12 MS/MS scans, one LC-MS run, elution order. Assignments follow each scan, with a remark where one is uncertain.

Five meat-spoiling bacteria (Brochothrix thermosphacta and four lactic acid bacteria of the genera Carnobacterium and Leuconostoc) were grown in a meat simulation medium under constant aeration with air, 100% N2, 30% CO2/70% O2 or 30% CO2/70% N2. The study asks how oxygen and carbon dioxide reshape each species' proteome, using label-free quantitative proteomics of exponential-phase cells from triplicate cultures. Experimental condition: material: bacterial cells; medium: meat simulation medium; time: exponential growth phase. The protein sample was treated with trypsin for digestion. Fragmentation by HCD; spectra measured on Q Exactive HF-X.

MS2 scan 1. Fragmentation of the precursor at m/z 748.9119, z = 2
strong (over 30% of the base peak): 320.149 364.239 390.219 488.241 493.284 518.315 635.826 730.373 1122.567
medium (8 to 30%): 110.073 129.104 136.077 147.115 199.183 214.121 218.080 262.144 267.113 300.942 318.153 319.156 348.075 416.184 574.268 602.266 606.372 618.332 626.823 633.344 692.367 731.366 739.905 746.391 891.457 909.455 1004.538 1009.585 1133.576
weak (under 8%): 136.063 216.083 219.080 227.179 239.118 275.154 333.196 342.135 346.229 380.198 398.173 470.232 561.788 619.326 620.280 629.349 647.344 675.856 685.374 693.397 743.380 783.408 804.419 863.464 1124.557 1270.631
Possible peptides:
* LLHELSSTKPEDK 99%
Annotated peaks: {"147.115": "y(1)", "262.144": "y(2)", "488.241": "y(4)", "804.419": "y(7)", "891.457": "y(8)", "1004.538": "y(9)", "1133.576": "y(10)", "1270.631": "y(11)", "635.826": "y(11)++", "692.367": "y(12)++", "227.179": "b(2)", "364.239": "b(3)", "493.284": "b(4)", "606.372": "b(5)", "693.397": "b(6)", "1009.585": "b(9)", "675.856": "b(12)++", "129.104": "y(1)-H2O", "470.232": "y(4)-H2O", "626.823": "y(11)-H2O++", "346.229": "b(3)-H2O", "863.464": "b(8)-H2O", "199.183": "a(2)", "739.905": "prec-H2O++", "239.118": "internal HE-CO", "267.113": "internal HE", "342.135": "internal PED", "380.198": "internal LHE", "110.073": "H immonium"}

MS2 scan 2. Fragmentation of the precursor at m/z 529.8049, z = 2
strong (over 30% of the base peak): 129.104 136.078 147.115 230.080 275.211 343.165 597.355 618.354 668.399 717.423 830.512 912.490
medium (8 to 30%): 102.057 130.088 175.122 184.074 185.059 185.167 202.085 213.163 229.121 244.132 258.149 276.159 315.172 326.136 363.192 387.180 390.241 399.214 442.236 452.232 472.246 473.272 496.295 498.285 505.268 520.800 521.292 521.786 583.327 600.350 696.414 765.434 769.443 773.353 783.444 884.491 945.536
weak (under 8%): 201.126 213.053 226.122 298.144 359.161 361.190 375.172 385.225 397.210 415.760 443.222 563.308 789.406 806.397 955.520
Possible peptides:
* RLPESISEK 99%
Annotated peaks: {"147.115": "y(1)", "276.159": "y(2)", "363.192": "y(3)", "563.308": "y(5)", "789.406": "y(7)", "496.295": "b(4)", "583.327": "b(5)", "696.414": "b(6)", "783.444": "b(7)", "912.490": "b(8)", "129.104": "y(1)-H2O", "130.088": "y(1)-NH3", "258.149": "y(2)-H2O", "884.491": "y(8)-H2O", "765.434": "b(7)-H2O", "520.800": "prec-H2O++", "521.292": "prec-NH3++", "102.057": "E immonium"}

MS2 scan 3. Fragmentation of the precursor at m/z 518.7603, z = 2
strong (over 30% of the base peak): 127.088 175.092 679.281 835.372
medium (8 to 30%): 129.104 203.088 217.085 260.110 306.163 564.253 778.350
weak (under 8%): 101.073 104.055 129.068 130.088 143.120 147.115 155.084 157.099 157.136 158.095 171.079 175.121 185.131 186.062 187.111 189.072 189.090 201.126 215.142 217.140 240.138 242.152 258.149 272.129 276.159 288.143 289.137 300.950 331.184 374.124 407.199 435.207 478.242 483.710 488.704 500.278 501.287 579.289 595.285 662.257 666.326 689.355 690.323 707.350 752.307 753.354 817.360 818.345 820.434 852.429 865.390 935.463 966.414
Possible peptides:
* TDLQTAMEK 90%
Annotated peaks: {"147.115": "y(1)", "276.159": "y(2)", "407.199": "y(3)", "478.242": "y(4)", "579.289": "y(5)", "707.350": "y(6)", "820.434": "y(7)", "935.463": "y(8)", "217.085": "b(2)", "129.104": "y(1)-H2O", "130.088": "y(1)-NH3", "258.149": "y(2)-H2O", "690.323": "y(6)-NH3", "189.090": "a(2)", "101.073": "Q immonium", "104.055": "M immonium"}
Likely interfering peptide: AMGVDEEMR/2 at m/z 519.23, with y(1) 175.121, b(2) 203.088, b(3) 260.110, y(2) 306.163, y(3) 435.207, y(4) 564.253, y(5) 679.281, y(6) 778.350, y(7) 835.372, y(8) 966.414

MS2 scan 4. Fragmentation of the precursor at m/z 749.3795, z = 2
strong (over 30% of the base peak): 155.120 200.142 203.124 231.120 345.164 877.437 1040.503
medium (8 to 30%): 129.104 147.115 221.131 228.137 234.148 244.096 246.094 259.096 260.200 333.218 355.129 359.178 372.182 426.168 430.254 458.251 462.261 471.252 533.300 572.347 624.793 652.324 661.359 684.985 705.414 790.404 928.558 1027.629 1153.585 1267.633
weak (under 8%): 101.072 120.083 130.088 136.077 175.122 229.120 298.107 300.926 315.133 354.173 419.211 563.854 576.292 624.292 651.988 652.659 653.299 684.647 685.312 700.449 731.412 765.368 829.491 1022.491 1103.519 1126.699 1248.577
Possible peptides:
* VMNIYSEQAEVSK 99%
Annotated peaks: {"147.115": "y(1)", "234.148": "y(2)", "333.218": "y(3)", "462.261": "y(4)", "533.300": "y(5)", "661.359": "y(6)", "790.404": "y(7)", "877.437": "y(8)", "1040.503": "y(9)", "1153.585": "y(10)", "1267.633": "y(11)", "231.120": "b(2)", "345.164": "b(3)", "458.251": "b(4)", "129.104": "y(1)-H2O", "130.088": "y(1)-NH3", "1022.491": "y(9)-H2O", "203.124": "a(2)", "430.254": "a(4)", "200.142": "internal NI-CO", "228.137": "internal NI", "229.120": "internal EV", "246.094": "internal MN", "359.178": "internal MNI", "101.072": "Q immonium", "136.077": "Y immonium"}
Likely interfering peptide: EEIVVVEKPSQLK/2 at m/z 749.44, with b(2) 259.096, y(2) 260.200, b(3) 372.182, b(4) 471.252, y(5) 572.347, y(6) 700.449, y(7) 829.491, y(8) 928.558, y(9) 1027.629, y(10) 1126.699

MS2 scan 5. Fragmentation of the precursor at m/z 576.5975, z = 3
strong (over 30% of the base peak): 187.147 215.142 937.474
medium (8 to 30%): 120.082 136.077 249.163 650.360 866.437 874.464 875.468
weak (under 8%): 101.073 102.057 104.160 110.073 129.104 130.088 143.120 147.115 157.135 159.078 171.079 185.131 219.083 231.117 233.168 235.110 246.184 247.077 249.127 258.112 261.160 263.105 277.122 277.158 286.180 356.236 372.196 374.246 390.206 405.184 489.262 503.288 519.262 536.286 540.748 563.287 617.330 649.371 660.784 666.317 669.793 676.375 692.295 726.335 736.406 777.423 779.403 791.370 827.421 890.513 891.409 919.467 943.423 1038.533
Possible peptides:
* EFLEEHNYFEEGGK 90%
Annotated peaks: {"147.115": "y(1)", "261.160": "y(3)", "666.317": "y(6)", "943.423": "y(8)", "540.748": "y(9)++", "726.335": "y(12)++", "277.122": "b(2)", "390.206": "b(3)", "669.793": "b(10)++", "129.104": "y(1)-H2O", "130.088": "y(1)-NH3", "372.196": "b(3)-H2O", "660.784": "b(10)-H2O++", "102.057": "a(1)", "249.127": "a(2)", "110.073": "H immonium", "120.082": "F immonium", "136.077": "Y immonium"}
Likely interfering peptide: TLASEFEQVK/2 at m/z 576.31, with b(2) 215.142, y(2) 246.184, b(3) 286.180, y(3) 374.246, y(4) 503.288, y(5) 650.360, y(6) 779.403, y(7) 866.437, y(8) 937.474

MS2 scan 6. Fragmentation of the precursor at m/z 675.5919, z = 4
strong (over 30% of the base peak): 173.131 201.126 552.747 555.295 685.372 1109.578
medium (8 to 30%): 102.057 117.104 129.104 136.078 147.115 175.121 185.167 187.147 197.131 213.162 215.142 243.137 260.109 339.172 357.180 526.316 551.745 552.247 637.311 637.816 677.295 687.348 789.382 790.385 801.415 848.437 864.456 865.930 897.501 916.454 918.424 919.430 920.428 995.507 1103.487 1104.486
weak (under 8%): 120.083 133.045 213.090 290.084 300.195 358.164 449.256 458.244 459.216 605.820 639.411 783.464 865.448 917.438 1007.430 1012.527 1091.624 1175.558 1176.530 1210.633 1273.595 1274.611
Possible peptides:
* SIVC[Carbamidomethyl]ETESGHYILTPDNGSLTHIR 90%
Annotated peaks: {"175.121": "y(1)", "526.316": "y(4)", "783.464": "y(7)", "897.501": "y(8)", "449.256": "y(8)++", "1012.527": "y(9)", "1109.578": "y(10)", "555.295": "y(10)++", "1210.633": "y(11)", "605.820": "y(11)++", "201.126": "b(2)", "300.195": "b(3)", "995.507": "y(9)-NH3", "173.131": "a(2)", "102.057": "E immonium", "133.045": "C(cam) immonium", "136.078": "Y immonium"}

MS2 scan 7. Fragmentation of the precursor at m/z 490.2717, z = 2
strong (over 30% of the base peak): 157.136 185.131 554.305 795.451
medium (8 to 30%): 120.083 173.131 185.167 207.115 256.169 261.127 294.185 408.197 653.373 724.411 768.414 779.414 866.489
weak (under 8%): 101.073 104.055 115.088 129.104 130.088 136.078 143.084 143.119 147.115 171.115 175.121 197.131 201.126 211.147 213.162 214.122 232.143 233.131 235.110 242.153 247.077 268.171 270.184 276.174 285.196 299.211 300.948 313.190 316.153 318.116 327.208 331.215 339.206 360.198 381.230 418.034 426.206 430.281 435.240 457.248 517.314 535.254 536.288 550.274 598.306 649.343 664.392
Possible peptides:
* SIDFSVVGR 90%
Annotated peaks: {"175.121": "y(1)", "232.143": "y(2)", "331.215": "y(3)", "430.281": "y(4)", "517.314": "y(5)", "664.392": "y(6)", "779.414": "y(7)", "201.126": "b(2)", "316.153": "b(3)", "173.131": "a(2)", "120.083": "F immonium"}
Likely interfering peptide: LAAAVPYFK/2 at m/z 490.29, with y(1) 147.115, b(2) 185.131, b(3) 256.169, y(2) 294.185, b(4) 327.208, y(3) 457.248, y(4) 554.305, y(5) 653.373, y(6) 724.411, y(7) 795.451, y(8) 866.489

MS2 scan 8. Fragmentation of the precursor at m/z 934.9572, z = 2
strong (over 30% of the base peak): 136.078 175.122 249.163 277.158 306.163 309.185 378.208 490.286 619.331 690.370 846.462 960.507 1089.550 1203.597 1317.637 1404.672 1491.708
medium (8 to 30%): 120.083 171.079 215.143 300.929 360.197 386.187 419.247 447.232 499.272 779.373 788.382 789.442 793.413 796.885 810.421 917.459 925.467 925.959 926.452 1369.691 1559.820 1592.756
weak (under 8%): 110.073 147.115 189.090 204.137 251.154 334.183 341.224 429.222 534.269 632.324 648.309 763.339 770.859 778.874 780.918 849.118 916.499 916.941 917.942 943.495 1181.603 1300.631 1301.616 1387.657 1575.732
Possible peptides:
* YLTSSNNENGVAEAIMR 99%
Annotated peaks: {"175.122": "y(1)", "306.163": "y(2)", "419.247": "y(3)", "490.286": "y(4)", "619.331": "y(5)", "690.370": "y(6)", "789.442": "y(7)", "846.462": "y(8)", "960.507": "y(9)", "1089.550": "y(10)", "1203.597": "y(11)", "1317.637": "y(12)", "1404.672": "y(13)", "1491.708": "y(14)", "1592.756": "y(15)", "796.885": "y(15)++", "277.158": "b(2)", "378.208": "b(3)", "1387.657": "y(13)-NH3", "1575.732": "y(15)-NH3", "360.197": "b(3)-H2O", "447.232": "b(4)-H2O", "648.309": "b(6)-H2O", "763.339": "b(7)-NH3", "249.163": "a(2)", "925.959": "prec-H2O++", "926.452": "prec-NH3++", "171.079": "internal TS-H2O", "189.090": "internal TS", "215.143": "internal LT", "136.078": "Y immonium"}

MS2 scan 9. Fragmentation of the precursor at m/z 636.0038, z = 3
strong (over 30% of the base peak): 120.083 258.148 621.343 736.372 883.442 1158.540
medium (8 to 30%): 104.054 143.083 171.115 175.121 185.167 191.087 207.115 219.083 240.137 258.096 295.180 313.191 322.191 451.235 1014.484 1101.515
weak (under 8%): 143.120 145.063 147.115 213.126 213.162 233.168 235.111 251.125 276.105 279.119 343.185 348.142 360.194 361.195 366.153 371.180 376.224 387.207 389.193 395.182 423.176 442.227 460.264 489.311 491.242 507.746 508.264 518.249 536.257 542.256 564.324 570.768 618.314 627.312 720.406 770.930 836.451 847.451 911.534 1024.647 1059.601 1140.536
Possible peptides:
* FSMTSAQEIATHIIGTAK 75%
* FSMTSAQEIATHILGTAK 10%
Annotated peaks under the best match: {"147.115": "y(1)", "376.224": "y(4)", "489.311": "y(5)", "911.534": "y(9)", "720.406": "y(14)++", "770.930": "y(15)++", "836.451": "y(16)++", "235.111": "b(2)", "366.153": "b(3)", "348.142": "b(3)-H2O", "207.115": "a(2)", "104.054": "M immonium", "120.083": "F immonium"}

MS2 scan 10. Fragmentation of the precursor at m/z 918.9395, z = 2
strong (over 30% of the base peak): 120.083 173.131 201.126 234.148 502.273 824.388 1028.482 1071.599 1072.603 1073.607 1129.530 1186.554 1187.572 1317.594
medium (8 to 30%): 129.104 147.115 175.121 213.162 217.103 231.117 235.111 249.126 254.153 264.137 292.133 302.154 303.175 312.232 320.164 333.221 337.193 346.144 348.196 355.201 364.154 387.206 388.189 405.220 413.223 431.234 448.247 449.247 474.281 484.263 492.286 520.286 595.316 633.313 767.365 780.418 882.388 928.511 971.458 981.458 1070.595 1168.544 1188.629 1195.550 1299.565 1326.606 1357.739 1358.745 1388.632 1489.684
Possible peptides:
* SLFTAMGTGFGGDFDVSK 99%
Annotated peaks: {"147.115": "y(1)", "234.148": "y(2)", "333.221": "y(3)", "448.247": "y(4)", "595.316": "y(5)", "767.365": "y(7)", "824.388": "y(8)", "971.458": "y(9)", "1028.482": "y(10)", "1129.530": "y(11)", "1186.554": "y(12)", "1317.594": "y(13)", "1388.632": "y(14)", "1489.684": "y(15)", "201.126": "b(2)", "348.196": "b(3)", "449.247": "b(4)", "520.286": "b(5)", "129.104": "y(1)-H2O", "1168.544": "y(12)-H2O", "431.234": "b(4)-H2O", "502.273": "b(5)-H2O", "633.313": "b(6)-H2O", "173.131": "a(2)", "492.286": "a(5)", "231.117": "internal FT-H2O", "249.126": "internal FT", "302.154": "internal FTA-H2O", "320.164": "internal FTA", "120.083": "F immonium"}

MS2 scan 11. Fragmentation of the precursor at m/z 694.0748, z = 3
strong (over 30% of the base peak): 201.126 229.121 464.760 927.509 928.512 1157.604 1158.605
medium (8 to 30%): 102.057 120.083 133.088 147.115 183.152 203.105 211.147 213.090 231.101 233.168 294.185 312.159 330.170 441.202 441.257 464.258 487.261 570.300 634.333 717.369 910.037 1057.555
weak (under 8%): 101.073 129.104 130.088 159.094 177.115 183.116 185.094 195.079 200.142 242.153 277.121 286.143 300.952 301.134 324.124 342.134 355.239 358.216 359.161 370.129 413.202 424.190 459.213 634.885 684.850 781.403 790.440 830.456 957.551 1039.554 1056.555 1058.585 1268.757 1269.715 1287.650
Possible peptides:
* TEQLIQVPLLQSVIHYAK 90%
Annotated peaks: {"147.115": "y(1)", "1268.757": "y(11)", "634.885": "y(11)++", "231.101": "b(2)", "359.161": "b(3)", "129.104": "y(1)-H2O", "130.088": "y(1)-NH3", "200.142": "y(2)-H2O", "201.126": "y(2)-NH3", "927.509": "y(8)-H2O", "464.258": "y(8)-H2O++", "213.090": "b(2)-H2O", "342.134": "b(3)-NH3", "203.105": "a(2)", "355.239": "internal QLI", "101.073": "Q immonium", "102.057": "E immonium", "464.760": "y(8)-H2O++ iso1", "928.512": "y(8)-H2O iso1"}
Likely interfering peptide: VETEPIFEFFK/2 at m/z 693.36, with b(2) 229.121, y(2) 294.185, b(3) 330.170, y(3) 441.257, b(4) 459.213, y(4) 570.300, y(5) 717.369, y(6) 830.456, y(8) 1056.555, y(9) 1157.604

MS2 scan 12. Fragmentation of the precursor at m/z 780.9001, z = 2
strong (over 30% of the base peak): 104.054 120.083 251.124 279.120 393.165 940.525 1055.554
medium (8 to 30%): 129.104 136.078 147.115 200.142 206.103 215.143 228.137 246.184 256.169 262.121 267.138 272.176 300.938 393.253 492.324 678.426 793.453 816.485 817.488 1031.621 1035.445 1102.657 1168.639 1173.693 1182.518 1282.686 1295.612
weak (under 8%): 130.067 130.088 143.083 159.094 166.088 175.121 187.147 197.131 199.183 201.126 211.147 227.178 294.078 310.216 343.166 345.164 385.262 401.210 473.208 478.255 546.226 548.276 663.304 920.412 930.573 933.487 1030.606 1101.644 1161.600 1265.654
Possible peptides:
* MFNLDFDSVVFVK 99%
Annotated peaks: {"147.115": "y(1)", "246.184": "y(2)", "393.253": "y(3)", "492.324": "y(4)", "678.426": "y(6)", "793.453": "y(7)", "940.525": "y(8)", "1055.554": "y(9)", "1168.639": "y(10)", "1282.686": "y(11)", "279.120": "b(2)", "393.165": "b(3)", "129.104": "y(1)-H2O", "130.088": "y(1)-NH3", "1265.654": "y(11)-NH3", "251.124": "a(2)", "200.142": "internal NL-CO", "228.137": "internal NL", "262.121": "internal FN", "343.166": "internal NLD", "401.210": "internal DSVV", "104.054": "M immonium", "120.083": "F immonium"}